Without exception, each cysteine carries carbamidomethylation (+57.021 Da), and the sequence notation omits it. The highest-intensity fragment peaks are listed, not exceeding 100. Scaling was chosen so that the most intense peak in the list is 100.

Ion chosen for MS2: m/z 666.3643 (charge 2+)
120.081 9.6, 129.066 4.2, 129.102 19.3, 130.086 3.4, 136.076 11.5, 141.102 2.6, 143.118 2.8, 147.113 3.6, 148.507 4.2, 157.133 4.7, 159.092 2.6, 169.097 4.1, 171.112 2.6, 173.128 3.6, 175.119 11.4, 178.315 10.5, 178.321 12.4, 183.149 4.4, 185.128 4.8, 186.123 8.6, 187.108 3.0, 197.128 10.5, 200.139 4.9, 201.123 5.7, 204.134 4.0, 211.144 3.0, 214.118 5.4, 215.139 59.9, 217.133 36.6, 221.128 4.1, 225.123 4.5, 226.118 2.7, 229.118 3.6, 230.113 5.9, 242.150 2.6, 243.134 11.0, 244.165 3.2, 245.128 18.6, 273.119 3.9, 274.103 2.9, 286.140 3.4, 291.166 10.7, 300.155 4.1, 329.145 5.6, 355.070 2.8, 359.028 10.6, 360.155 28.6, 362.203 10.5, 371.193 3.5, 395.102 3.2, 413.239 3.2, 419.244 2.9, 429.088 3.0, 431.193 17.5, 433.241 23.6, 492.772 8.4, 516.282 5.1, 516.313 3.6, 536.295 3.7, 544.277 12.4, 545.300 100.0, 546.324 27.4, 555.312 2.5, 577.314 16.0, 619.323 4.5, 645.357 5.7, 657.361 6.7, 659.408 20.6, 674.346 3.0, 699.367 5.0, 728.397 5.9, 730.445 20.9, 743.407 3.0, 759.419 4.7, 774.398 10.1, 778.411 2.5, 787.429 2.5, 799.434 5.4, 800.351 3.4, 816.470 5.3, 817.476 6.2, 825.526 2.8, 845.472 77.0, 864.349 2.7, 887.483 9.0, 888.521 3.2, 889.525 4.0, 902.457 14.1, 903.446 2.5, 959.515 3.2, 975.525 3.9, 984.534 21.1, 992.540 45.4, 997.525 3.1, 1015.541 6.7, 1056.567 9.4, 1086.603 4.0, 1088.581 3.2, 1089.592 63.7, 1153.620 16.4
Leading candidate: EIPFDALIAASGK (99%)
Calculated mass: 1330.7133 Da
Mass error: +0.6 ppm
Precursor neutral mass: 1330.714 Da
Peak annotations: 545.300 = y11^2, 845.472 = y9, 1089.592 = y11, 215.139 = a2, 992.540 = y10, 217.133 = int PF-CO, 360.155 = int PFD, 546.324 = y6, 433.241 = y5, 730.445 = y8, 659.408 = y7, 129.102 = y1-H2O, 245.128 = int PF, 431.193 = int PFDA, 544.277 = int PFDAL, 243.134 = b2, 291.166 = y3, 362.203 = y4, 120.081 = imm(F), 186.123 = y2-H2O, 657.361 = precursor-H2O^2, 230.113 = int AAS, 185.128 = int AL, 157.133 = int AL-CO, 225.123 = b2-H2O, 183.149 = int IP-CO, 300.155 = int DAL, 204.134 = y2, 536.295 = y11-H2O^2, 147.113 = y1, 130.086 = y1-NH3, 413.239 = int DALI, 187.108 = y2-NH3, 211.144 = int IP

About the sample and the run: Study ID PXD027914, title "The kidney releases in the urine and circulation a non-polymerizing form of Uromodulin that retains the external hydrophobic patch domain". Recorded for this sample: organism: Homo sapiens; method: Orbitrap Fusion Lumos, trypsin digest, EThcD. For digestion, trypsin was used. Fragmentation | HCD.